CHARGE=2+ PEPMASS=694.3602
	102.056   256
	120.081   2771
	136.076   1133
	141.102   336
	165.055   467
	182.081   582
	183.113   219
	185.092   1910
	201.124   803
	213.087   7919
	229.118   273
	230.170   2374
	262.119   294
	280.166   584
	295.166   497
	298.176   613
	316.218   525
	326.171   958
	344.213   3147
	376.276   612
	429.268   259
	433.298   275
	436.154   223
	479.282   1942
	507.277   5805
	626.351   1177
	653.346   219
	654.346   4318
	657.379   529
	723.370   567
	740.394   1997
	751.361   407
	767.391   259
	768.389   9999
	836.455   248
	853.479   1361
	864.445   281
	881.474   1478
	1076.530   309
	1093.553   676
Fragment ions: imm(F) 120.081; imm(Y) 136.076; y1 182.081; internal PD-CO 185.092; internal DI-CO 201.124; internal PD 213.087; internal DI 229.118; whole tag 230.170; internal FN 262.119; y2 295.166; a1 316.218; internal LPD 326.171; b1 344.213; a2 479.282; b2 507.277; a3 626.351; b3 654.346; a4 740.394; b4-NH3 751.361; b4 768.389; a5 853.479; b5-NH3 864.445; b5 881.474; b7-NH3 1076.530; b7 1093.553
Peptide matches:
1. (+229.16)-NYFNLPDIY | very high, 99%
Modifications: a TMT 6/10/11-plex tag on the N-terminus; Chemical formula: C64[13C]4H95N12[15N]O18; Mass error: +2.6 ppm; Bonds covered: 7 of 8; From protein: Oxysterol-binding protein-related protein 1 (Osbpl1a, Q91XL9); Protein positions: 942-950; Organism: Mus musculus; Stretches of unproven order: P6-D7

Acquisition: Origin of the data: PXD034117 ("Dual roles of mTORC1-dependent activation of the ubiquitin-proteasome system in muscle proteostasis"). The sample was taken from Mus musculus. Sample conditions: material: skeletal muscle. Protein digestion was performed with trypsin. The instrument in this experiment was Q Exactive HF.